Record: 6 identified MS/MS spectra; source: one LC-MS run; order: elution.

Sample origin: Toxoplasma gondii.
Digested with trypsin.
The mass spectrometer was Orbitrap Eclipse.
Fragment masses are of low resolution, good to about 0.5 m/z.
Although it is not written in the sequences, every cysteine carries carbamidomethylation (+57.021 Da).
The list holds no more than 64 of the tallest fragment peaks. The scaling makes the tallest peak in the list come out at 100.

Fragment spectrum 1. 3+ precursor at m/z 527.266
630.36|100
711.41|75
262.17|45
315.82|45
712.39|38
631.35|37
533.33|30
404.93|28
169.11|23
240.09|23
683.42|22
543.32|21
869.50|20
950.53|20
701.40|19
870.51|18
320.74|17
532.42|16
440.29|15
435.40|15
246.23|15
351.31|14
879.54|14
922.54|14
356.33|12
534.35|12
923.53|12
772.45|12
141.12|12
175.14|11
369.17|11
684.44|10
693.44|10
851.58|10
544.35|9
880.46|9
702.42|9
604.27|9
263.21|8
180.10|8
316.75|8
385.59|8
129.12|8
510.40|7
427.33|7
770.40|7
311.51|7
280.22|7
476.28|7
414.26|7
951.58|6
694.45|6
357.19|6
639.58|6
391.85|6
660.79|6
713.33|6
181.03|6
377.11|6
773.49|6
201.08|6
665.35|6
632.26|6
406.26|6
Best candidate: QREEPAPAAPGVDSR, 99%
Modified residues: none; Cleavages seen: 12 of 14
Explained peaks: 175.14 y1, 262.17 y2, 315.82 y6++, 320.74 b5++, 351.31 y7++, 356.33 b6++, 377.11 y3, 404.93 b7++, 414.26 b3, 435.40 y9++, 440.29 b8++, 476.28 y4, 510.40 y11-H2O++, 533.33 y5, 534.35 y5 13C, 543.32 b4, 544.35 b4 13C, 630.36 y6, 631.35 y6 13C, 683.42 a6 or y7-H2O, 693.44 b6-H2O, 701.40 y7, 702.42 y7 13C, 711.41 b6, 712.39 b6 13C, 772.45 y8, 773.49 y8 13C, 869.50 y9, 879.54 b8, 880.46 b8 13C, 922.54 y10-H2O or a9, 950.53 b9, 951.58 b9 13C

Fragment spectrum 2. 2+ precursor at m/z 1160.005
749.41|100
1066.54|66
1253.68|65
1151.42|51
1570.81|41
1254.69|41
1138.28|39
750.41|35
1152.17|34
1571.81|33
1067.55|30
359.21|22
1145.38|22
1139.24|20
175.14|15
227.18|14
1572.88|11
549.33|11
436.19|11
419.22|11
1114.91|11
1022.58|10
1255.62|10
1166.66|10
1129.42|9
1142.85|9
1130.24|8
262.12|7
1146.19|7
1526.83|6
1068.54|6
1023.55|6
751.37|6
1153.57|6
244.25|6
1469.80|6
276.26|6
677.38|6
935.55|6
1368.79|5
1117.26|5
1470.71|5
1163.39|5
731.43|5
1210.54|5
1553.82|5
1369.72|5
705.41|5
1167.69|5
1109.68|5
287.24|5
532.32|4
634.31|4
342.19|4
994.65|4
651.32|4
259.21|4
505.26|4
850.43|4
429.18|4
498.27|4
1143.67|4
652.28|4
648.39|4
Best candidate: SRDSSTDTTDSGSSGETVICTR, 99%
Modified residues: only the fixed ones; Cleavages seen: 16 of 21
Explained peaks: 175.14 y1, 227.18 b2-NH3, 244.25 b2, 259.21 y2-NH3, 276.26 y2, 342.19 b3-NH3, 359.21 b3, 419.22 y3-NH3, 429.18 b4-NH3, 436.19 y3, 505.26 a5, 532.32 y4-NH3, 549.33 y4, 634.31 b6, 648.39 y5, 749.41 b7 or y6, 850.43 b8, 935.55 y8, 1022.58 y9, 1023.55 y9 13C, 1066.54 b10, 1067.55 b10 13C, 1109.68 y10, 1151.42 precursor-H2O++, 1153.57 b11, 1166.66 y11, 1167.69 y11 13C, 1210.54 b12, 1253.68 y12, 1254.69 y12 13C, 1368.79 y13, 1369.72 y13 13C, 1469.80 y14, 1470.71 y14 13C, 1570.81 y15, 1571.81 y15 13C

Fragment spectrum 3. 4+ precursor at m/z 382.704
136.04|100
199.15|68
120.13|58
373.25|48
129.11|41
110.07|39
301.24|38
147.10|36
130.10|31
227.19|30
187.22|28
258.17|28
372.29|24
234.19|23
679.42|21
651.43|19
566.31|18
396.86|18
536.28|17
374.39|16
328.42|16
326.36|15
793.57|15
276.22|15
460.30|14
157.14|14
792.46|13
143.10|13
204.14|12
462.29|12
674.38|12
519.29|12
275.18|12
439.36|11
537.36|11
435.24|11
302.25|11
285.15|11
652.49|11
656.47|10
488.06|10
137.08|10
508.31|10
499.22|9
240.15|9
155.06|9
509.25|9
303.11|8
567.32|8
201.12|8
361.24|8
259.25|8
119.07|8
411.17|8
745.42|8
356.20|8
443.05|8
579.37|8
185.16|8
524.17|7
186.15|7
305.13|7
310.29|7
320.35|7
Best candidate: LLAYHHGLYSPEK, 99%
Modified residues: none; Cleavages seen: 7 of 12
Explained peaks: 110.07 imm H, 129.11 y1-H2O, 136.04 imm Y, 147.10 y1, 187.22 y3++, 199.15 a2, 227.19 b2, 258.17 y2-H2O, 276.22 y2, 356.20 y3-NH3, 373.25 y3, 374.39 y3 13C, 396.86 b7++, 460.30 y4, 651.43 y11++, 792.46 b7, 793.57 y7

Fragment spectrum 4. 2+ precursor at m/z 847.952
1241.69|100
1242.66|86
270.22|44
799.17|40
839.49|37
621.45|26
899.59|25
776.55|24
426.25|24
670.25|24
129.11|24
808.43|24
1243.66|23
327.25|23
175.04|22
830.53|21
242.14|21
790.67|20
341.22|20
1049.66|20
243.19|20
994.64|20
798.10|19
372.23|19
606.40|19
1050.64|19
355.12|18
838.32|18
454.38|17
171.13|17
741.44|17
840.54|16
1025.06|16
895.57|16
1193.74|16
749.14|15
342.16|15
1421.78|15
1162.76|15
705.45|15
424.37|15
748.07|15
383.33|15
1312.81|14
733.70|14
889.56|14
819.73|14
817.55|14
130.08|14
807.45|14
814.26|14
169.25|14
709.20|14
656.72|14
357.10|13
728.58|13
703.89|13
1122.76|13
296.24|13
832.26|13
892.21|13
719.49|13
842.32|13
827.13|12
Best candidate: GLVLAPASSPATEEAGPK, 90%
Modified residues: none; Cleavages seen: 7 of 17
Explained peaks: 129.11 y1-H2O, 171.13 b2, 242.14 a3, 270.22 b3, 372.23 y4, 383.33 b4, 426.25 a5, 454.38 b5, 621.45 y13++, 819.73 y17++, 899.59 y9, 1241.69 y13, 1242.66 y13 13C, 1312.81 y14

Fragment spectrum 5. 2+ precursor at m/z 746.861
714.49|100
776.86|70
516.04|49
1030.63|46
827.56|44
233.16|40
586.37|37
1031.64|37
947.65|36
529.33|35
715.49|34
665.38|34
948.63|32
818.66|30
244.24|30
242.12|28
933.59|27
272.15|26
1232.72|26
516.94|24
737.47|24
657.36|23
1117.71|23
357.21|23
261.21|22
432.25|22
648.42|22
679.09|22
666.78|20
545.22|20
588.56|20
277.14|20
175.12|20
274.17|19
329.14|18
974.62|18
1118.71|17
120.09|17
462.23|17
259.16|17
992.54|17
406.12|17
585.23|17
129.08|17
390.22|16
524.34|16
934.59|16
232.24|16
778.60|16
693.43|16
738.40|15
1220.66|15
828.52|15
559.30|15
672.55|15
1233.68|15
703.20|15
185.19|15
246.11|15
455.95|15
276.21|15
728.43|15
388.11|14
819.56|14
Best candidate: LFEEM(ox)LGAGPEAGR, 99%
Modified residues: oxidation on M5; Cleavages seen: 11 of 13
Explained peaks: 120.09 imm F, 175.12 y1, 232.24 y2, 233.16 a2, 261.21 b2, 390.22 b3, 432.25 y4, 529.33 y5, 586.37 y6, 648.42 b5-H2O, 657.36 y7, 714.49 y8, 715.49 y8 13C, 827.56 y9, 828.52 y9 13C, 974.62 y10, 1232.72 y12, 1233.68 y12 13C

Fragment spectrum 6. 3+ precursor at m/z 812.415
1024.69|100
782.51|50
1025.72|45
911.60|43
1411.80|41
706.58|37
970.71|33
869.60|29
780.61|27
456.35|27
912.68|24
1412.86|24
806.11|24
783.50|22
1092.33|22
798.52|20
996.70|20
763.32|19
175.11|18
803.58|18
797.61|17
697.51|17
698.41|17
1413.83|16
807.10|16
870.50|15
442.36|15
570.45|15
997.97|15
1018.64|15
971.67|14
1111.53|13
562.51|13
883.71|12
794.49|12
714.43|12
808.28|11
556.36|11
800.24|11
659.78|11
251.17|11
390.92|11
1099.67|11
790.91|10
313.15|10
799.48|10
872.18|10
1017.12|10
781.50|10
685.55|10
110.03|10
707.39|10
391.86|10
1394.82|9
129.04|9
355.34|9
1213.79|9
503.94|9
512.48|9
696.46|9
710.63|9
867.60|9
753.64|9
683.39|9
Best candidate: NSRPGGAGTILPTNETSPDNPLAR, 99%
Modified residues: none; Cleavages seen: 12 of 23
Explained peaks: 175.11 y1, 456.35 y4 or b10++, 512.48 b5, 570.45 y5, 685.55 y6, 697.51 b8 or y13-H2O++, 706.58 y13++, 763.32 y14++, 782.51 y7, 783.50 y7 13C, 798.52 b9, 799.48 b9 13C, 869.60 y8, 870.50 y8 13C, 911.60 b10, 912.68 b10 13C, 970.71 y9, 971.67 y9 13C, 996.70 a11, 1024.69 b11, 1025.72 b11 13C, 1099.67 y10, 1213.79 y11, 1394.82 y13-NH3, 1411.80 y13, 1412.86 y13 13C